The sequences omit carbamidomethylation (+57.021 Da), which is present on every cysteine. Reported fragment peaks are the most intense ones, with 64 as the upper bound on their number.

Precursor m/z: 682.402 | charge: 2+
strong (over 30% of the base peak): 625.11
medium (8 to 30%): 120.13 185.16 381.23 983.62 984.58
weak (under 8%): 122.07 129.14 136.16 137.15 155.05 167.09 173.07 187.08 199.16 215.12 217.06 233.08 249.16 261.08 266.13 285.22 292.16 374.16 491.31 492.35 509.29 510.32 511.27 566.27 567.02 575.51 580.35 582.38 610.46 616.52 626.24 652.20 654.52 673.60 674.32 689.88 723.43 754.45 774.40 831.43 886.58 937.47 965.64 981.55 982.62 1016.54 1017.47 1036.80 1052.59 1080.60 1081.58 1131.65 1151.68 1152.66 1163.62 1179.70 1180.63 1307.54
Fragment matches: y1 +R(+10) (185.16), y5 (511.27), y6 +V (610.46), y7 +I (723.43), y9 +PY (983.62), y9 2+ (492.35), y10 2+ +R(+10) (575.51), y11 2+ +V (625.11), b2 +DV (215.12), b3 +R(+10) (381.23), b6 +PYI (754.45), b9 +VGA (981.55), b9 2+ (491.31), b10 +V (1080.60), b11 +V (1179.70), y1-H2O (167.09), y2-H2O (266.13), y9-H2O (965.64), a2 (187.08), a10 (1052.59), a11 (1151.68), prec-H2O 2+ (673.60), imm Y (136.16), y9 isotope (984.58), b10 isotope (1081.58), b11 isotope (1180.63)
Possible sequences:
#1 DVR(+10)PYIVGAVVR(+10) (99%)
PTMs: a heavy SILAC label on R3 and a heavy SILAC label on R12
Chemical formula: C49[13C]12H102N10[15N]8O16
Calculated monoisotopic mass: 1362.7887 Da
Bonds covered: 9 of 11
Taxon: Homo sapiens
Neutral mass: 1362.789 Da
Stretches of unproven order: P4-Y5, G8-A9

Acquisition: Sample source (organism): Homo sapiens. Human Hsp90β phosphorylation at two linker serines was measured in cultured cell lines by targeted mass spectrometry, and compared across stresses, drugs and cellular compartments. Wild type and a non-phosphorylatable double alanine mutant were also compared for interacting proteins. Instrument: Orbitrap Fusion. Fragments were measured at unit resolution, so match them within 0.5 m/z.